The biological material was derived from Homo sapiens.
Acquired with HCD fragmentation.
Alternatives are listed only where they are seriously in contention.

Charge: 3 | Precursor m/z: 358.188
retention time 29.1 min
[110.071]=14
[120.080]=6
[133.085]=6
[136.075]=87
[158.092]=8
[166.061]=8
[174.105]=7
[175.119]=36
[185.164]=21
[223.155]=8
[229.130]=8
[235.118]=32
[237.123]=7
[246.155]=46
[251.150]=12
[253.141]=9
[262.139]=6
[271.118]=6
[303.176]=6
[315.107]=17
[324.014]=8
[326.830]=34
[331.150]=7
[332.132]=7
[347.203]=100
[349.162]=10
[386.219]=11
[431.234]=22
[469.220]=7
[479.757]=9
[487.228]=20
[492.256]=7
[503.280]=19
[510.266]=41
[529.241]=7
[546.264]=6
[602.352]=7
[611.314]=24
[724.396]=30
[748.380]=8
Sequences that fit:
  NPHITYTAR	0.99
Mods: none
Molecular formula: C47H73N15O14
Bonds covered: 8 of 8
From protein: Leucine-rich repeat neuronal protein 1 (LRRN1, Q6UXK5)
Protein positions: 565-573
Observed mass: 1071.542 Da
Order not fixed by the main ion series: none
Assignments:
175.119	y(1)
246.155	y(2)
347.203	y(3)
174.105	y(3)^2
510.266	y(4)
611.314	y(5)
724.396	y(6)
431.234	y(7)^2
479.757	y(8)^2
349.162	b(3)
158.092	y(1)-NH3
229.130	y(2)-NH3
492.256	y(4)-H2O
331.150	b(3)-H2O
332.132	b(3)-NH3
546.264	b(5)-NH3
223.155	int. HI-CO
235.118	int. PH
251.150	int. HI
110.071	H immonium
136.075	Y immonium